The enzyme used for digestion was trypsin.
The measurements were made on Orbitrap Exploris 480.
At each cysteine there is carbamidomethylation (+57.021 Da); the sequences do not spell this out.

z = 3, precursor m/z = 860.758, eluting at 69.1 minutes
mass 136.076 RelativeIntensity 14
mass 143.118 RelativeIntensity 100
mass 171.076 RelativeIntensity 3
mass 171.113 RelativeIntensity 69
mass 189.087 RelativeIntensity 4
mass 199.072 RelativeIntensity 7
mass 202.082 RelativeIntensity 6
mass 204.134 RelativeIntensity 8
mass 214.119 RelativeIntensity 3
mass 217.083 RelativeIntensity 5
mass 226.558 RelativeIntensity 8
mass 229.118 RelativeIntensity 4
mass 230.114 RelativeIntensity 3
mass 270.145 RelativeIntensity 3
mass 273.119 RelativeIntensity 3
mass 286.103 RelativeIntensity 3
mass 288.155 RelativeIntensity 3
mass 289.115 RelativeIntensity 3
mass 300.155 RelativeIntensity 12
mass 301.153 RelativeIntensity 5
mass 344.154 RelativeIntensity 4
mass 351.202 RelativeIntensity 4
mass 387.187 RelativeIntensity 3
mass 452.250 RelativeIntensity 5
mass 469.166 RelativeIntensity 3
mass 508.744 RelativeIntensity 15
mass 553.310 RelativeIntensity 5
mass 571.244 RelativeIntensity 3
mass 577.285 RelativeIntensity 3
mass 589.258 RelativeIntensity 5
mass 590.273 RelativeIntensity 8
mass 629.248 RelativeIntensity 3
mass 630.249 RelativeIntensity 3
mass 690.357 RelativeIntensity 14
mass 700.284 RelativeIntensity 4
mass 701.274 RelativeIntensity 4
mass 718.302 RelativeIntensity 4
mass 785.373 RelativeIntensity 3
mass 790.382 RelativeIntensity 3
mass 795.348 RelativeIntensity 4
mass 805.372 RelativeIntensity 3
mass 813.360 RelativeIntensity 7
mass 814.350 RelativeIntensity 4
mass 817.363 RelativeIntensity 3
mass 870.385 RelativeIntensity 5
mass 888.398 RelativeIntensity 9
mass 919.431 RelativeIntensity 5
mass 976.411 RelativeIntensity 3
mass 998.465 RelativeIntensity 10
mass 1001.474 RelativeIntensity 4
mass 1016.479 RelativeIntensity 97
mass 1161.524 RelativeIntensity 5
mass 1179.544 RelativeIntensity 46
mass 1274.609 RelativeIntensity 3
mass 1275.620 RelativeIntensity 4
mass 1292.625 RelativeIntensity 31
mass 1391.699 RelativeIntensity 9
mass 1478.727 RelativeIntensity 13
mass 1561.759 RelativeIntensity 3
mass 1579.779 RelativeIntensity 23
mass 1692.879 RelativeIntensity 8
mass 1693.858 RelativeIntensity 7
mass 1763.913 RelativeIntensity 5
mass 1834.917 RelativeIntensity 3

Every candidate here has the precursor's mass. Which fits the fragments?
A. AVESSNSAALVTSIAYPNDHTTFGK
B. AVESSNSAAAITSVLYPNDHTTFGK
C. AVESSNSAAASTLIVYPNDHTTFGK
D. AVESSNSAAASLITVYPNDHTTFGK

B, that is, AVESSNSAAAITSVLYPNDHTTFGK.

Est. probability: 99%
Matched peaks:
y2: 204.134
y3: 351.202
y4: 452.250
y6: 690.357
y7: 805.372
y8: 919.431
y9: 1016.479
y9++: 508.744
y10: 1179.544
y10++: 590.273
y11: 1292.625
y12: 1391.699
y13: 1478.727
y14: 1579.779
y14++: 790.382
y15: 1692.879
y16: 1763.913
y17: 1834.917
b2: 171.113
b3: 300.155
b4: 387.187
b9: 817.363
b10: 888.398
b11: 1001.474
y9-H2O: 998.465
y10-H2O: 1161.524
y11-H2O: 1274.609
y11-NH3: 1275.620
y14-H2O: 1561.759
b6-NH3: 571.244
b10-H2O: 870.385
a2: 143.118
int TS-H2O: 171.076
int TS: 189.087
int ES-H2O: 199.072
int SN: 202.082
int AAA: 214.119
int ES: 217.083
int VE: 229.118
int SAA: 230.114
int TSV-H2O: 270.145
int NSA: 273.119
int TSV: 288.155
int SSN: 289.115
int SAAA: 301.153
int NSAA: 344.154
Y immonium: 136.076